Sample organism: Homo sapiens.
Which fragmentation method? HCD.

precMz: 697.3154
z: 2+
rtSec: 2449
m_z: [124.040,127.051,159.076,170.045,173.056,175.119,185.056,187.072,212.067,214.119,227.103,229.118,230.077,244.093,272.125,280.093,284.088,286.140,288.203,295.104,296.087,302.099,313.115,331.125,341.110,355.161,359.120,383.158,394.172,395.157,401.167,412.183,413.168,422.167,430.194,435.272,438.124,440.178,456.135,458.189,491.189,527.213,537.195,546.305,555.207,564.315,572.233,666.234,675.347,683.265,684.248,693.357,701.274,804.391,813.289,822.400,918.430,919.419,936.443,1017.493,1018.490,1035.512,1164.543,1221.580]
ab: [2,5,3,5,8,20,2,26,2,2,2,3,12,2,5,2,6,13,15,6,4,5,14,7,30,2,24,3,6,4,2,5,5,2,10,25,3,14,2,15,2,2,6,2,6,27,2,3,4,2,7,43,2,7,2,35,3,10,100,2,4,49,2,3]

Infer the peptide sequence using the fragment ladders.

With a charge of 2+, the precursor at m/z 697.3154 amounts to 1392.616 Da as a neutral molecule.

y series read C-terminus first; origin at water plus a proton (19.018):
y1 175.119: +156.101 = R
y2 288.203: +113.084 = L/I
y3 435.272: +147.069 = F
y4 564.315: +129.043 = E
y5 693.357: +129.042 = E
y6 822.400: +129.043 = E
y7 936.443: +114.043 = N
y8 1035.512: +99.069 = V
y 1221.580: +186.068 = a gap that fits W, or A + D, or E + G (order open)
Taking the last y ion from MH+ leaves 172.04 = a gap that fits D + G (order open)

With a proton (1.007) as the starting point, the b ladder from the N-terminus reads:
b2 173.056: +172.049 = a gap that fits D + G (order open)
b3 230.077: +57.021 = G
b4 359.120: +129.043 = E
b5 458.189: +99.069 = V
b6 572.233: +114.044 = N
b7 701.274: +129.041 = E

Putting the steps together: (172.049 Da)GEVNEEEFLR. This is not a full sequence. Mass does not tell L from I, so L stands for either.

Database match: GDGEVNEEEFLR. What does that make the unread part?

- GD: calculated 172.048, observed 172.049
Peptide mass: 1392.616 Da (calculated).

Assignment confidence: high
Peak identities: 175.119 [y1 +R] | 288.203 [y2 +L] | 435.272 [y3 +F] | 564.315 [y4 +E] | 693.357 [y5 +E] | 822.400 [y6 +E] | 936.443 [y7 +N] | 1035.512 [y8 +V] | 1221.580 [y10 +GE] | 173.056 [b2 +GD] | 230.077 [b3 +G] | 359.120 [b4 +E] | 458.189 [b5 +V] | 572.233 [b6 +N] | 701.274 [b7 +E] | 546.305 [y4-H2O] | 675.347 [y5-H2O] | 804.391 [y6-H2O] | 918.430 [y7-H2O] | 919.419 [y7-NH3] | 1017.493 [y8-H2O] | 1018.490 [y8-NH3] | 212.067 [b3-H2O] | 341.110 [b4-H2O] | 440.178 [b5-H2O] | 555.207 [b6-NH3] | 683.265 [b7-H2O] | 684.248 [b7-NH3] | 813.289 [b8-NH3] | 331.125 [a4] | 430.194 [a5] | 159.076 [int GE-CO] | 187.072 [int GE] | 214.119 [int VN] | 229.118 [int EV] | 244.093 [int NE] | 284.088 [int DGE-H2O] | 286.140 [int GEV] | 302.099 [int DGE] | 401.167 [int DGEV]